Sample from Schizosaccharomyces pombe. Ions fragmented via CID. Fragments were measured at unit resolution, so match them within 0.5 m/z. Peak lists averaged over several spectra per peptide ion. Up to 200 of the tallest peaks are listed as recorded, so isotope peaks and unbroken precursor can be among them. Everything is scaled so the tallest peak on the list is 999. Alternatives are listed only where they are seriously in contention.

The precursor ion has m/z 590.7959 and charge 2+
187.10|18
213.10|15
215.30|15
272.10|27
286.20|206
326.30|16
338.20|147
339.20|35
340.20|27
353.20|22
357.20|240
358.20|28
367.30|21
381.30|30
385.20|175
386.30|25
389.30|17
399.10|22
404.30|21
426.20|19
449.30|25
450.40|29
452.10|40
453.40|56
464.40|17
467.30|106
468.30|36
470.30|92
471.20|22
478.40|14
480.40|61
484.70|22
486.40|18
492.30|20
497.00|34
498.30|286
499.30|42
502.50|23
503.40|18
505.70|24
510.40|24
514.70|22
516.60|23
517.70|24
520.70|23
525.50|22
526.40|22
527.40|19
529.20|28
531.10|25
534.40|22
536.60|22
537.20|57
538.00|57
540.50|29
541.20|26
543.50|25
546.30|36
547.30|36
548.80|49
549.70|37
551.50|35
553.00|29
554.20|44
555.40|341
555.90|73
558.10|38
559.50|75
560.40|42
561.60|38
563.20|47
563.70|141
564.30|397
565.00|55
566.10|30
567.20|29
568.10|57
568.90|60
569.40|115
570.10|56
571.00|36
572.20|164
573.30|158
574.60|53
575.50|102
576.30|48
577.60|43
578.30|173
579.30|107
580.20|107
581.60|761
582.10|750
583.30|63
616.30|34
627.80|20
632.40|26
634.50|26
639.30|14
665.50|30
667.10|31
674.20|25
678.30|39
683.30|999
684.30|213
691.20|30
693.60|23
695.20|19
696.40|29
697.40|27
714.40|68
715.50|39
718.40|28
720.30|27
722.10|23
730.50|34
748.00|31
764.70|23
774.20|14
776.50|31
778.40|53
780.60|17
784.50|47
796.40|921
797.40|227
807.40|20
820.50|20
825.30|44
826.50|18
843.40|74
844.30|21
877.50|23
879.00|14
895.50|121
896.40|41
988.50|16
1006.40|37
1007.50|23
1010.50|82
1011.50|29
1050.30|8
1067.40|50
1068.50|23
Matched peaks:
y2 338.20
y3 467.30
y5 683.30
y6 796.40
y7 895.50
y8 1010.50
b3 286.20
b4 385.20
b5 498.30
b7 714.40
b8 843.40
b9 1006.40
y4-H2O 564.30
y6-H2O 778.40
y7-H2O 877.50
b4-H2O 367.30
b7-H2O 696.40
b9-H2O 988.50
a4 357.20
a5 470.30
prec-H2O++ 581.60
b4 iso1 386.30
y3 iso1 468.30
b5 iso1 499.30
y5 iso1 684.30
b7 iso1 715.50
y6 iso1 797.40
b8 iso1 844.30
y7 iso1 896.40
b9 iso1 1007.50
y8 iso1 1011.50
Top candidate: LGDVLTDEYR
Confidence: 99%
Other candidates: nothing close
Mods: none; Chemical formula: C51H81N13O19; Theoretical neutral mass: 1179.5772 Da; Bond coverage: 7 of 9